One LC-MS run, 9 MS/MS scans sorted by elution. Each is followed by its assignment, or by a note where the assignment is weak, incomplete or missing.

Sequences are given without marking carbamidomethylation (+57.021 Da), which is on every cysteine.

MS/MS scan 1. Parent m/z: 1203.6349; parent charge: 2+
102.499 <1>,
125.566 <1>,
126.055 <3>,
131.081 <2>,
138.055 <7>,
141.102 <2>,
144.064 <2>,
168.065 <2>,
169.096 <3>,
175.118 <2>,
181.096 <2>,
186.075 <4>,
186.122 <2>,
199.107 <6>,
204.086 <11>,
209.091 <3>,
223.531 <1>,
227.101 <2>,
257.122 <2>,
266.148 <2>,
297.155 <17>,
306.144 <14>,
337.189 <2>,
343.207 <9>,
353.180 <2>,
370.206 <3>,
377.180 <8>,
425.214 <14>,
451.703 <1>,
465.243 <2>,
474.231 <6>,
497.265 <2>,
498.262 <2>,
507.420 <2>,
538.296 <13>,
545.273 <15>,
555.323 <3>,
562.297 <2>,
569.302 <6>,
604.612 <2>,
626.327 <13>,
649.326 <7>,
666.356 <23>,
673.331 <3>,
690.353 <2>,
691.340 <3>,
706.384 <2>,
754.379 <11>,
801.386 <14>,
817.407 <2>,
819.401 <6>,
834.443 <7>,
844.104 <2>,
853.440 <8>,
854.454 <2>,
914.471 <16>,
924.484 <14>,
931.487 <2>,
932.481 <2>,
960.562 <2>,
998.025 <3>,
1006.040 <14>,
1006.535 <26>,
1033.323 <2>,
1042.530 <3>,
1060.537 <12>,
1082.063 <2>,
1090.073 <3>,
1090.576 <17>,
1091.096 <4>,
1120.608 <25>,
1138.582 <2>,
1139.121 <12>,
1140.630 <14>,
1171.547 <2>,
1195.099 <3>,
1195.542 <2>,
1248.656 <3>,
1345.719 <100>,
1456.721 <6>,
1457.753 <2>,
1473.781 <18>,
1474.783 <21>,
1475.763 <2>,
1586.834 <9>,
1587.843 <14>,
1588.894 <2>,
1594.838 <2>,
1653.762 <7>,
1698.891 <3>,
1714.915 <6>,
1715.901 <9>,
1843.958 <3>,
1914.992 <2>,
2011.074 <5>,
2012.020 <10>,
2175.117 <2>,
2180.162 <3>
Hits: {"EPPAPAQQLQPQPVAVQGPEPAR picked at isotope +1": "90%"}
Bonds covered: 15 of 22
From protein: Putative divalent cation/proton antiporter TMEM165 (TMEM165, Q9HC07)
Taxon: Homo sapiens
Marked peaks: 1345.719 y13; 1006.535 y10-NH3; 1120.608 y11; 666.356 internal PAQQLQ; 1474.783 y14 13C; 1473.781 y14; 1090.576 y21(2+) 13C; 297.155 internal PAQ; 914.471 b9-H2O; 545.273 b6-H2O; 801.386 b8-H2O; 306.144 b3-H2O; 1587.843 y15 13C; 924.484 y9; 425.214 internal PAQQ; 1006.040 y19(2+); 538.296 internal PAQQL; 626.327 y6; 1060.537 b10; 754.379 y7; 343.207 y3; 1586.834 y15; 853.440 y8; 377.180 b4-H2O; 199.107 a2; 1714.915 y16; 569.302 y5; 819.401 b8; 474.231 b5-H2O; 2011.074 y19; 1090.073 y21(2+); 691.340 b7; 209.091 b2-H2O; 169.096 internal PA; 1248.656 y12; 673.331 b7-H2O; 1042.530 b10-H2O; 370.206 internal QQL; 932.481 b9; 141.102 internal PA-CO; 498.262 internal QQLQ; 175.118 y1; 562.297 internal PPAPAQ; 227.101 b2; 257.122 internal QQ; 266.148 internal PPA; 465.243 internal PAPAQ

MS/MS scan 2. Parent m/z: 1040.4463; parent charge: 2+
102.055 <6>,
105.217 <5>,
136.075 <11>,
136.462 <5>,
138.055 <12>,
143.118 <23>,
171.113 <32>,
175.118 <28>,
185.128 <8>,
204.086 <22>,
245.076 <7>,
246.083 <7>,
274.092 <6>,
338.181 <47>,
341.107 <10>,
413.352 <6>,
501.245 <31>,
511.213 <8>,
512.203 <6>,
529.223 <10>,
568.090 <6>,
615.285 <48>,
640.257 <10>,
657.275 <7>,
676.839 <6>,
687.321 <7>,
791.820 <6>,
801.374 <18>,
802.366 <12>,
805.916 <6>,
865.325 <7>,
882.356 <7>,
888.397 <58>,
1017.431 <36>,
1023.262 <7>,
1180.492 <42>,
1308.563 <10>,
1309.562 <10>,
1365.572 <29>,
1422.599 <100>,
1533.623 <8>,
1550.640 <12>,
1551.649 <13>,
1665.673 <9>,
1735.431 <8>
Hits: {"GLEDNQGGQYESWNYYR picked at isotope +1": "90%"}
Bonds covered: 13 of 16
From protein: DnaJ homolog subfamily C member 10 (DNAJC10, Q8IXB1)
Taxon: Homo sapiens
Marked peaks: 1422.599 y11; 888.397 y6; 615.285 y4; 338.181 y2; 1180.492 y8; 1017.431 y7; 171.113 b2; 501.245 y3; 1365.572 y10; 175.118 y1; 143.118 a2; 801.374 y5; 1551.649 y12 13C; 1550.640 y12; 136.075 imm(Y); 1309.562 y9 13C; 1308.563 y9; 529.223 b5; 640.257 b6-NH3; 511.213 b5-H2O; 1533.623 y12-NH3; 657.275 b6; 882.356 b9-NH3; 245.076 internal ED; 512.203 b5-NH3; 102.055 imm(E)

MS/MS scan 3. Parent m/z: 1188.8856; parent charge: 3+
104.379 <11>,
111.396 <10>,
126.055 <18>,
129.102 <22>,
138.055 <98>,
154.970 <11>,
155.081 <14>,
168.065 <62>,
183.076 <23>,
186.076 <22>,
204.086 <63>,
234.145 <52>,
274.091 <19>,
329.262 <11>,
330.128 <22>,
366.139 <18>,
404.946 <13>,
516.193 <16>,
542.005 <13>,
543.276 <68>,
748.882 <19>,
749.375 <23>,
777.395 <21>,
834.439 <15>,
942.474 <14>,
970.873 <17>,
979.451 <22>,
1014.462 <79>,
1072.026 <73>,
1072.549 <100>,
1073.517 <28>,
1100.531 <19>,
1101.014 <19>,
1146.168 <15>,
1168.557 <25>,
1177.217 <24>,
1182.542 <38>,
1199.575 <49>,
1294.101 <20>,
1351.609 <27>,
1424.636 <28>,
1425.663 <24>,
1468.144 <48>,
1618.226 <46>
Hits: {"EAEADLSFDSYHSTQTDLGPSLGKPGETSPPDSK picked at isotope +1": "60%", "EAEADLSFDSYHSTQ(+0.98)TDLGPSLGKPGETSPPDSK": "30%"}
The extra dalton could be deamidation or an isotope peak.
From protein: Ankycorbin (RAI14, Q9P0K7)
Taxon: Homo sapiens
Marked peaks under the best match: 1014.462 y10; 543.276 y5; 234.145 y2; 1199.575 y12; 1182.542 prec-H2O(3+); 1168.557 y23(2+); 183.076 b2-H2O; 129.102 y1-H2O; 330.128 b3; 777.395 y16(2+); 748.882 y15(2+); 516.193 b5

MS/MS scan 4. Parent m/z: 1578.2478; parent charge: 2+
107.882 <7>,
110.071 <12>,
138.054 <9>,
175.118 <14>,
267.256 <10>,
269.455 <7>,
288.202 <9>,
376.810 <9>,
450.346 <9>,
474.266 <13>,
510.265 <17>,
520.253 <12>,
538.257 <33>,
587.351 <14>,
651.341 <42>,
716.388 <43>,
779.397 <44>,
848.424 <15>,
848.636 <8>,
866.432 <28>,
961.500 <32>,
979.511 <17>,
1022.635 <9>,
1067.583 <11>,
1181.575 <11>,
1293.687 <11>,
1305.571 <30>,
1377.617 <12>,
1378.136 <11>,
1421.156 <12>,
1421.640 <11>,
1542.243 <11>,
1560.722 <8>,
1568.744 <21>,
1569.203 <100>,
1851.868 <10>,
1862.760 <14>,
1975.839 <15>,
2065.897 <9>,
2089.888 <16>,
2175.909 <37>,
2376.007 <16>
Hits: {"IAESHLQSISNLNENQASEEEDELGELR picked at isotope +1": "55%", "IAESHLQSISNLNEN(+0.98)QASEEEDELGELR": "10%", "IAESHLQSISNLNENQ(+0.98)ASEEEDELGELR": "10%", "IAESHLQSISNLN(+0.98)ENQASEEEDELGELR": "10%", "something else": "15%"}
From protein: Protein phosphatase 1 regulatory subunit 1B (PPP1R1B, Q9UD71)
Taxon: Homo sapiens
Marked peaks under the best match: 1569.203 prec-NH3(2+); 779.397 b7; 716.388 y6; 651.341 b6; 2175.909 y19; 538.257 b5; 961.500 b9-H2O; 1305.571 y11; 866.432 b8; 1568.744 prec-H2O(2+); 510.265 a5; 979.511 b9; 848.424 b8-H2O; 587.351 y5; 175.118 y1; 474.266 y4; 520.253 b5-H2O; 110.071 imm(H); 1421.156 y25(2+); 1377.617 y24(2+); 1293.687 b12; 288.202 y2

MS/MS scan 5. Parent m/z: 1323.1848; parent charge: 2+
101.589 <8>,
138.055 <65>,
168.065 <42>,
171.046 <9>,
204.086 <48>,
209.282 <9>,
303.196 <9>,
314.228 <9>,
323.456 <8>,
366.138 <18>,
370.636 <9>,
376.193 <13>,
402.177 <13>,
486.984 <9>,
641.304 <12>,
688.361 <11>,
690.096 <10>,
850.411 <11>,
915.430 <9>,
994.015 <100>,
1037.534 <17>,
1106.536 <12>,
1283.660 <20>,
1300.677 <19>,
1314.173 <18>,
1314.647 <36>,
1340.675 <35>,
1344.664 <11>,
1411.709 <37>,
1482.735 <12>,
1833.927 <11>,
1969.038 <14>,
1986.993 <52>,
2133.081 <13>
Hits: {"CLQLGSPGPGPVAAGPGPASVSGLAAGSGR": "90%"}
Bonds covered: 9 of 29
From protein: Uncharacterized protein KIAA2013 (KIAA2013, Q8IYS2)
Taxon: Homo sapiens
Marked peaks: 994.015 y24(2+); 1986.993 y24; 1411.709 y17; 1314.647 prec-NH3(2+); 1340.675 y16; 1283.660 y15; 1314.173 prec-H2O(2+); 1037.534 y25(2+); 1969.038 y24-H2O; 402.177 b3; 376.193 y4; 1482.735 y18; 641.304 b6-H2O; 688.361 y8; 1344.664 b15-H2O

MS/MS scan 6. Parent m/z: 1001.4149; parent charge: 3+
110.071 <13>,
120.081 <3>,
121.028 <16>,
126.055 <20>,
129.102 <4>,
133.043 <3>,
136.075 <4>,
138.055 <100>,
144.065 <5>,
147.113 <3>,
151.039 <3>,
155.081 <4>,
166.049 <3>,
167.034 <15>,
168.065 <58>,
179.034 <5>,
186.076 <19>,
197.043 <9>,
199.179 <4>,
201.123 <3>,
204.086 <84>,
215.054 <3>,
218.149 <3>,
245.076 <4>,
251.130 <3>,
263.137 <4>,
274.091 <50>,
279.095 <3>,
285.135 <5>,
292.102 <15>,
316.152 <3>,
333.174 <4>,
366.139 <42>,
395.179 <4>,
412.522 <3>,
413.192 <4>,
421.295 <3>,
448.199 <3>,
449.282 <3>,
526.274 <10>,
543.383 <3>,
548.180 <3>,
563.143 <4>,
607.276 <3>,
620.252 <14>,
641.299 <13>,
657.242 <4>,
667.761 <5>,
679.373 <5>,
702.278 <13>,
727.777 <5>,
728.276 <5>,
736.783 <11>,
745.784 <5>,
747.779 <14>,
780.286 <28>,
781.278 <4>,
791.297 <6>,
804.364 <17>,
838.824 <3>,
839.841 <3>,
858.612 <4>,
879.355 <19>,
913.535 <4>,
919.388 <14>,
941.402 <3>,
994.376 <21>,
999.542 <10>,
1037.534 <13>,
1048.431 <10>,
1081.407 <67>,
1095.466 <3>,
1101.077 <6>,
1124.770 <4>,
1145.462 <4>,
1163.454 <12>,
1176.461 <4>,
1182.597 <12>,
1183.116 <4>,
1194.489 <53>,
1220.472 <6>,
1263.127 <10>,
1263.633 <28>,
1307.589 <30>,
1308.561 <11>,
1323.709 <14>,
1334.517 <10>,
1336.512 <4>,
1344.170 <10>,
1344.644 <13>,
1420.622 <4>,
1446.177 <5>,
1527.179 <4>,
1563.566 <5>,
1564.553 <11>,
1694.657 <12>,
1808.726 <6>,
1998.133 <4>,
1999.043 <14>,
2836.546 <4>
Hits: {"HFQIDYDEDGNCSLIISDVCGDDDAK picked at isotope +1": "90%"}
Bonds covered: 23 of 25
From protein: Myosin light chain kinase, smooth muscle (MYLK, Q15746)
Taxon: Homo sapiens
Marked peaks: 1081.407 y10; 1194.489 y11; 1307.589 y12; 780.286 y7; 994.376 y9; 879.355 y8; 804.364 b6; 919.388 b7; 620.252 y6; 747.779 b12(2+); 641.299 b5; 110.071 imm(H); 1163.454 b9; 1694.657 b14; 1564.553 b13-NH3; 526.274 b4; 1334.517 b11; 1048.431 b8; 1220.472 b10; 791.297 b13(2+); 667.761 b11(2+); 285.135 b2; 1563.566 b13-H2O; 333.174 y3; 395.179 b3-H2O; 136.075 imm(Y); 413.192 b3; 1176.461 y11-H2O; 1145.462 b9-H2O; 129.102 y1-H2O; 147.113 y1; 133.043 imm(C(cam)); 218.149 y2; 838.824 b14-H2O(2+); 316.152 y3-NH3; 120.081 imm(F); 201.123 y2-NH3; 448.199 y4

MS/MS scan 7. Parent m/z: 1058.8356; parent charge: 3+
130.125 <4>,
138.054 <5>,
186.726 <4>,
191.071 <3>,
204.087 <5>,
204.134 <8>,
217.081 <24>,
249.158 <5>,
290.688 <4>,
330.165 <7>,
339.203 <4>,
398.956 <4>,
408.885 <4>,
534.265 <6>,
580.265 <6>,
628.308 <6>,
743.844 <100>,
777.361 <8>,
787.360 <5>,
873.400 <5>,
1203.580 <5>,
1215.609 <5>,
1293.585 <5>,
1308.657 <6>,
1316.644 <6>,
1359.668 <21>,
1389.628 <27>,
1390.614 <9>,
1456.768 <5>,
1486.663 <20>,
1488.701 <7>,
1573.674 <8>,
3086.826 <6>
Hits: {"SEIPLQEQN(+0.98)YLAVDSPPSGGGWAGWGSWGK": "30%", "SEIPLQEQNYLAVDSPPSGGGWAGWGSWGK picked at isotope +1": "20%", "SEIPLQEQ(+0.98)NYLAVDSPPSGGGWAGWGSWGK": "20%", "SEIPLQ(+0.98)EQNYLAVDSPPSGGGWAGWGSWGK": "15%"}
From protein: Protein NOXP20 (FAM114A1, Q8IWE2)
Taxon: Homo sapiens
Marked peaks under the best match: 743.844 y15(2+); 1389.628 y14; 217.081 b2; 204.134 y2; 777.361 y7; 330.165 b3; 534.265 y5; 787.360 y16(2+); 339.203 internal PLQ

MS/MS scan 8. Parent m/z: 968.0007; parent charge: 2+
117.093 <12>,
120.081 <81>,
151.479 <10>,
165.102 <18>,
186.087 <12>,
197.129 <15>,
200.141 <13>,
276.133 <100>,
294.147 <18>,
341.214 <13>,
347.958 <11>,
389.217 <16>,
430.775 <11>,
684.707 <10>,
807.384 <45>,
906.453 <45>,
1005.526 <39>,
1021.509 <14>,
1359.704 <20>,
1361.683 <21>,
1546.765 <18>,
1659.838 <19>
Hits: {"FQINADQLVVGDLVEM(+15.99)K": "90%"}
Bonds covered: 7 of 16
From protein: Potassium-transporting ATPase alpha chain 1 (ATP4A, P20648)
Taxon: Homo sapiens
Marked peaks: 276.133 b2; 120.081 imm(F); 906.453 y8; 807.384 y7; 1005.526 y9; 1361.683 y12; 1659.838 y15; 294.147 y2; 1546.765 y14; 389.217 b3; 341.214 internal QLV; 186.087 internal NA

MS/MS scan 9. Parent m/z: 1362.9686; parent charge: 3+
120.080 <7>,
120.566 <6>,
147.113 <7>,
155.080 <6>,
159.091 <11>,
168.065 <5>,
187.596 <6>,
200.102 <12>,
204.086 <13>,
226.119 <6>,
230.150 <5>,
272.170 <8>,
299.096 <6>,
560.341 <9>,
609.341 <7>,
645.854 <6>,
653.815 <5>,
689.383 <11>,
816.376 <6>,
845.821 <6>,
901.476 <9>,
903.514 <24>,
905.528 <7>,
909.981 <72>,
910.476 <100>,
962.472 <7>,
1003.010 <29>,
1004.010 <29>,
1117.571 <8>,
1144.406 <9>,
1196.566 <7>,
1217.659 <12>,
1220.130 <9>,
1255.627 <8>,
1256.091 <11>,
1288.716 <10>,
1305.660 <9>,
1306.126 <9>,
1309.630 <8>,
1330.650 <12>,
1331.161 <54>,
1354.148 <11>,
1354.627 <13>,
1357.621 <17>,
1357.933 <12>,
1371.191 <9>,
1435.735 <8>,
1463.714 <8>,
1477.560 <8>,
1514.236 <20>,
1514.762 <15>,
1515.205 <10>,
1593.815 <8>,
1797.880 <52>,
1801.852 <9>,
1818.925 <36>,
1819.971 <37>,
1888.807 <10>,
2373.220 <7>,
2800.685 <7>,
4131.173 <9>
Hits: {"QAIDDDCNQTGQMTAGFLDWPQ(+0.98)GTFASQVTLEGDKLK": "90%"}
Bonds covered: 13 of 36
From protein: Electron transfer flavoprotein subunit beta (ETFB, P38117)
Taxon: Homo sapiens
Marked peaks: 910.476 y17(2+); 903.514 y8; 1514.236 y28(2+); 1217.659 y11; 200.102 b2; 159.091 imm(W); 689.383 y6; 1288.716 y12; 1305.660 y24(2+); 901.476 y17-H2O(2+); 1371.191 y25(2+); 560.341 y5; 1144.406 b10-NH3; 1117.571 y20(2+); 1463.714 y27(2+); 1477.560 b13; 120.080 imm(F); 147.113 y1; 609.341 y11(2+)

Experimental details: Species: Homo sapiens. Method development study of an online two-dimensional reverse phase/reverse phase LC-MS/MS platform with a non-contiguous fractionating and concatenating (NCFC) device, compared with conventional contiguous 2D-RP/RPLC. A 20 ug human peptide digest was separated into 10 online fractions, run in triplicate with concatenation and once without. The protease used was trypsin. Peptide fragmentation: HCD.